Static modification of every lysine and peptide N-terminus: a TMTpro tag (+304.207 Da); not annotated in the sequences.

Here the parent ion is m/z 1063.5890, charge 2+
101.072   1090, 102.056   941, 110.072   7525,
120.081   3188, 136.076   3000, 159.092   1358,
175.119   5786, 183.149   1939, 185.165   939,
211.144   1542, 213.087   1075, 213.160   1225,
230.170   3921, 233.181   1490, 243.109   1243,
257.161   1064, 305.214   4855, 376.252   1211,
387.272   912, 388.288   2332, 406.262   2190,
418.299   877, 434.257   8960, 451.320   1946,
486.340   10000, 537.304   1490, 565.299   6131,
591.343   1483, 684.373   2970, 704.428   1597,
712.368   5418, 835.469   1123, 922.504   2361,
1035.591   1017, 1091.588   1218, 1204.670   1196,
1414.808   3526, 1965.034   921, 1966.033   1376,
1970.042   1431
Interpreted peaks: y1 +R at 175.119, y3 +LV at 387.272, y4 +V at 486.340, y9 at 1091.588, y10 +I at 1204.670, y12 +PI at 1414.808, b1 +E at 434.257, b2 +M at 565.299, b3 +F at 712.368, b5 +PI at 922.504, b6 +I at 1035.591, y2-NH3 at 257.161, a1 at 406.262, a2 at 537.304, a3 at 684.373, int(PI-CO) at 183.149, int(VL-CO) at 185.165, int(PI) at 211.144, int(VL) at 213.160, int(NQ) at 243.109, imm(Q) at 101.072, imm(E) at 102.056, imm(F) at 120.081, tag ion at 305.214
Possible sequences:
* EMFPIINQFTDVLVR (0.99)
Formula: C92[13C]7H157N21[15N]2O26S | Precursor error: +3.2 ppm | Share of listed intensity explained: 69% | Bonds covered: 8 of 14 | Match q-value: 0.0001

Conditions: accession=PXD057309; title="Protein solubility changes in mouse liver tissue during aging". The sample was obtained from Mus musculus. Recorded for this sample: run type: fraction series; material: liver; fraction: 15. The digesting enzyme was trypsin. For these measurements the instrument was Orbitrap Exploris 480 and fragmentation was done by HCD.